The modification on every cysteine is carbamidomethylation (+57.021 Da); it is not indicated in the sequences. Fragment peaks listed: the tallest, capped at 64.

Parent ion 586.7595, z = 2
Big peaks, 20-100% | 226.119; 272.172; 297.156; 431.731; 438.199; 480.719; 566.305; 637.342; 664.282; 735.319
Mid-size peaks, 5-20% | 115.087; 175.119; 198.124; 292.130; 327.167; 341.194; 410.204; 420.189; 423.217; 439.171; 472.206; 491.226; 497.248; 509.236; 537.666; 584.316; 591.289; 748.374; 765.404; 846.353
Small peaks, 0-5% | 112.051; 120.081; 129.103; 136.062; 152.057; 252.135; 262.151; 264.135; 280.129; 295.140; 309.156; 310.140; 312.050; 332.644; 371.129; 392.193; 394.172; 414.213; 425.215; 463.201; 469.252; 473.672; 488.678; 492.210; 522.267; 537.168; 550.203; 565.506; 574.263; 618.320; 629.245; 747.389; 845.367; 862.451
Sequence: (-17.03)-QTPQAPQS(+79.97)PR
Probability correct: 0.99
Competing matches: none
Modifications: cyclisation to pyroglutamate on the N-terminus and phosphorylation on S8
Formula: C46H74N15O19P
Theoretical neutral mass: 1171.5023 Da
Precursor error: +1.8 ppm
Explained intensity: 84%
Backbone bonds with an ion: 7 of 9
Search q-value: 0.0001
Protein's organism: Mus musculus
Residues the ladder does not order: Q1-T2, P6-Q7
Fragment matches: 175.119 y1, 272.172 y2, 439.171 y3, 664.282 y5, 332.644 y5++, 735.319 y6, 480.719 y8++, 310.140 b3, 438.199 b4, 509.236 b5, 341.194 y3-H3PO4, 469.252 y4-H3PO4, 550.203 y4-NH3, 566.305 y5-H3PO4, 637.342 y6-H3PO4, 765.404 y7-H3PO4, 845.367 y7-H2O, 846.353 y7-NH3, 862.451 y8-H3PO4, 431.731 y8-H3PO4++, 472.206 y8-NH3++, 292.130 b3-H2O, 420.189 b4-H2O, 491.226 b5-H2O, 492.210 b5-NH3, 410.204 a4, 198.124 int PQ-CO, 226.119 int PQ, 297.156 int PQA, 309.156 int TPQ-H2O, 327.167 int TPQ, 425.215 int QAPQ, 522.267 int PQAPQ

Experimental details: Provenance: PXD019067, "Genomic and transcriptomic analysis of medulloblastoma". Derived from Mus musculus. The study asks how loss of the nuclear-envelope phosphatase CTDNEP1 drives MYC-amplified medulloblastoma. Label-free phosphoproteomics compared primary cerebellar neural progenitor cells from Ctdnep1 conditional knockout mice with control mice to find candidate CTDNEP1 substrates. Conditions of this sample: material: cerebellar neural progenitor cells (primary culture); extract: phosphopeptides. Proteins were proteolysed with trypsin. Note that the instrument was LTQ Orbitrap Elite.